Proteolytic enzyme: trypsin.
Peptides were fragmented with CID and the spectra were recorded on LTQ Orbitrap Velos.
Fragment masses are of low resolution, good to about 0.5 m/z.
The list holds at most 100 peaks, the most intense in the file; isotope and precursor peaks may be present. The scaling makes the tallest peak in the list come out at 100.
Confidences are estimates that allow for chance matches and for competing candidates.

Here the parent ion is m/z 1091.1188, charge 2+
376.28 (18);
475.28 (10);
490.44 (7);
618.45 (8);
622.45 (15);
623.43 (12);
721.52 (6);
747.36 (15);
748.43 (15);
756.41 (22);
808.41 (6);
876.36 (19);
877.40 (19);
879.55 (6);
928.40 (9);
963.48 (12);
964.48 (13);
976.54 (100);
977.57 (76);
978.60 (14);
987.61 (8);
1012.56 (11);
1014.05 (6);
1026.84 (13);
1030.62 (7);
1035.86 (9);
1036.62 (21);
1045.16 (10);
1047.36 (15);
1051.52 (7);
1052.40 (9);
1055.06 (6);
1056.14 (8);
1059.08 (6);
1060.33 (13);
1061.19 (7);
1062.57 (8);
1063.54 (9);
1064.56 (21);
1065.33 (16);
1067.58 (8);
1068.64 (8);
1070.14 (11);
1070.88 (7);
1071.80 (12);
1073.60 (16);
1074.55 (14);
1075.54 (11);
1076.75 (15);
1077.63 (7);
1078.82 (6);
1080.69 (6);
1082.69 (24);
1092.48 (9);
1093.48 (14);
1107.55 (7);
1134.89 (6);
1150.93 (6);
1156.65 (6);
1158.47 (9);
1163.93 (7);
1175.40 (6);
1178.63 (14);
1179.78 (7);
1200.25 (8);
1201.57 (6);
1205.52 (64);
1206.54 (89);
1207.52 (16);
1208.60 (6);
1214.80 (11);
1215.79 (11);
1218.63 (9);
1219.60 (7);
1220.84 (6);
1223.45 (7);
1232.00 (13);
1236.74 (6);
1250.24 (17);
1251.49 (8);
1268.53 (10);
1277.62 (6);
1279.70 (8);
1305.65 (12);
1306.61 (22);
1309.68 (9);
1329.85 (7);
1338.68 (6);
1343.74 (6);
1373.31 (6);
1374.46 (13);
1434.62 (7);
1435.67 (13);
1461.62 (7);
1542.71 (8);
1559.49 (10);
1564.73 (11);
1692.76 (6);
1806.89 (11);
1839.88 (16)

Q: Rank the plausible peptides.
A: [TMT6plex]-IFQEESEIPASVFVK[TMT6plex]
Conf.: 99%
Competing matches: none close

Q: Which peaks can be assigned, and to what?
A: y1 (376.28), y2 (475.28), y3 (622.45), y4 (721.52), y5 (808.41), y6 (879.55), y7 (976.54), y9 (1218.63), y10 (1305.65), y11 (1434.62), b2 (490.44), b3 (618.45), b4 (747.36), b5 (876.36), b6 (963.48), b8 (1205.52), y9-NH3 (1201.57), b12-NH3 (1542.71), y7 isotope (977.57), y9 isotope (1219.60)

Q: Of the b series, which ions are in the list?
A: b2, b3, b4, b5, b6 and b8.

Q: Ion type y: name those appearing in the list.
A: y1, y2, y3, y4, y5, y6, y7, y9, y10 and y11.

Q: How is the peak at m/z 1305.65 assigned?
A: For m/z 1305.65, the assignment is y10: the last 10 residues (SEIPASVFVK), charge 1+.